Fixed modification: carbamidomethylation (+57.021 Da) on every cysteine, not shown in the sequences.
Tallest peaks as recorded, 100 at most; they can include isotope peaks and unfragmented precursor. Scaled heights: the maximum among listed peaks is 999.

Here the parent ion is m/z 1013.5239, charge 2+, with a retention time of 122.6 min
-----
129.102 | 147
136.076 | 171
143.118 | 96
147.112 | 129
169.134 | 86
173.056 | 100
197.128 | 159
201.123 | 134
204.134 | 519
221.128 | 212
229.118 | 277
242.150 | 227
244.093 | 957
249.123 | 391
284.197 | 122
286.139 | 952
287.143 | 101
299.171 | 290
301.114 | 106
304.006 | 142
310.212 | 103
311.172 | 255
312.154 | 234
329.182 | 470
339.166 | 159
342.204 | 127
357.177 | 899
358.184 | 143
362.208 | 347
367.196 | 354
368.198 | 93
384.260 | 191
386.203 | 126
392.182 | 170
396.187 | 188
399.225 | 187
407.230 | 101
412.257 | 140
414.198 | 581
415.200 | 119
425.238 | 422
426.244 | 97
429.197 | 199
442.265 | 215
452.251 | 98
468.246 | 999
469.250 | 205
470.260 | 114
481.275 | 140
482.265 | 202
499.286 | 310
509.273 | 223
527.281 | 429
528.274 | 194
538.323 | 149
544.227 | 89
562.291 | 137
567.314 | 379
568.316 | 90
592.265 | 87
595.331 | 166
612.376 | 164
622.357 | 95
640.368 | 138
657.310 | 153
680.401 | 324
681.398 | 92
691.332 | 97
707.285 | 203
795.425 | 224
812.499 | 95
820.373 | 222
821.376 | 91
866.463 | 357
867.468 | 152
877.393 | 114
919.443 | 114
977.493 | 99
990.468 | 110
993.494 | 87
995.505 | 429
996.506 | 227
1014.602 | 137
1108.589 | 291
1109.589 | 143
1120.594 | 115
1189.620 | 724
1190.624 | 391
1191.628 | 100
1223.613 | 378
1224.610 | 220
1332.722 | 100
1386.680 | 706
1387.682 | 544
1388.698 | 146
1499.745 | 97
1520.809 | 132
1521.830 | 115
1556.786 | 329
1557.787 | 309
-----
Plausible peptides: {"LN(deam)GALGIYDIEADLVTYGK": "confident"}
Backbone bonds with an ion: 17 of 18 | Protein's organism: Helicobacter cinaedi
Matched peaks:
129.102	y1-H2O
136.076	imm. Y
147.112	y1
173.056	N(deam)G internal
201.123	a2
204.134	y2
229.118	b2
242.150	GAL internal
244.093	N(deam)GA internal
284.197	LGI internal
286.139	b3
287.143	b3 13C
299.171	GALG internal
329.182	a4
339.166	b4-H2O
357.177	b4
358.184	b4 13C
367.196	y3
368.198	y3 13C
392.182	IYD internal
399.225	ADLV internal
429.197	DIEA internal
442.265	a5
452.251	b5-H2O
468.246	y4
469.250	y4 13C
470.260	b5
499.286	a6
509.273	b6-H2O
527.281	b6
567.314	y5
568.316	y5 13C
612.376	a7
622.357	b7-H2O
640.368	b7
680.401	y6
681.398	y6 13C
795.425	y7
866.463	y8
867.468	y8 13C
977.493	y9-H2O
995.505	y9
996.506	y9 13C
1108.589	y10
1109.589	y10 13C
1223.613	y11
1224.610	y11 13C
1386.680	y12
1387.682	y12 13C
1556.786	y14
1557.787	y14 13C

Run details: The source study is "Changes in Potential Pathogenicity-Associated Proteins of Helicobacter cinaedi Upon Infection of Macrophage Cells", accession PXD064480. The origin of the sample is Helicobacter cinaedi CCUG 18818 = ATCC BAA-847. Proteins were cut into peptides with trypsin. Spectrometer: Q Exactive HF.